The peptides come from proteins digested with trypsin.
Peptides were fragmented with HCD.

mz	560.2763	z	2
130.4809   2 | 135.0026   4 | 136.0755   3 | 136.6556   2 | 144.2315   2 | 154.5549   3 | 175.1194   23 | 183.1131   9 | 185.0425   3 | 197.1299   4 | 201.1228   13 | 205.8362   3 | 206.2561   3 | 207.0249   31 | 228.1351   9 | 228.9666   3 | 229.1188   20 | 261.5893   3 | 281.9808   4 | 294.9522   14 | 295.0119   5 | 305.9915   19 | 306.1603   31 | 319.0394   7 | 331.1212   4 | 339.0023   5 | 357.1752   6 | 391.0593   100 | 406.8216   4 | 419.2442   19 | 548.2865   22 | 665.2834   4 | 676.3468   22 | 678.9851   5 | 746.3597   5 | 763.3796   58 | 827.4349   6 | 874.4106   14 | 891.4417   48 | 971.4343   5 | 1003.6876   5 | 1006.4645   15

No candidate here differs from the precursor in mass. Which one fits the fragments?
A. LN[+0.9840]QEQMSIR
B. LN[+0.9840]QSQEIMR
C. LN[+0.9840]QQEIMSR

B, peptide LN[+0.9840]QSQEIMR. Matched b and y ions per candidate: 6 for A, 10 for B and 6 for C.

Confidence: 99%
Fragment assignments:
- y1, 175.1194
- a2, 201.1228
- b2, 229.1188
- y2, 306.1603
- b3, 357.1752
- y3, 419.2442
- y4, 548.2865
- y5, 676.3468
- y6, 763.3796
- y7-NH3, 874.4106
- y7, 891.4417
- y8, 1006.4645